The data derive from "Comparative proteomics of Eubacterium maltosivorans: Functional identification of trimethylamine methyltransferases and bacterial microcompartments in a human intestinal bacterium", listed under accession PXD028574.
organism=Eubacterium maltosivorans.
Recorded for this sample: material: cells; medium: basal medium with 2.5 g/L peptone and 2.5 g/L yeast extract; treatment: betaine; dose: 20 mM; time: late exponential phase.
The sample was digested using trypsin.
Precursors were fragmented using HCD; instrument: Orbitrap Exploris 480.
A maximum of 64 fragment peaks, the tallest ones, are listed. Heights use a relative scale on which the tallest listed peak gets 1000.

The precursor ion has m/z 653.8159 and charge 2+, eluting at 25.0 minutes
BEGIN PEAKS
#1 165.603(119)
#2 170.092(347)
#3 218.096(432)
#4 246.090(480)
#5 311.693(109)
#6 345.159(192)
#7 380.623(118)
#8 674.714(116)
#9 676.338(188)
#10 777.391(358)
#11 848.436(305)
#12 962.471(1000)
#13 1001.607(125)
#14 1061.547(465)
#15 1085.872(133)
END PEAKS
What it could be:
* NMVNATMEGLAR, 90%
Formula: C52H91N17O18S2
Theoretical neutral mass: 1305.6169 Da
Mass error: +0.2 ppm
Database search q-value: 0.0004
Protein: Small ribosomal subunit protein uS5 (rpsE, A0A4P9CAI4)
Species: Eubacterium maltosivorans
Interpreted peaks:
676.34 y6
777.39 y7
848.44 y8
962.47 y9
1061.55 y10
246.09 b2
345.16 b3
218.10 a2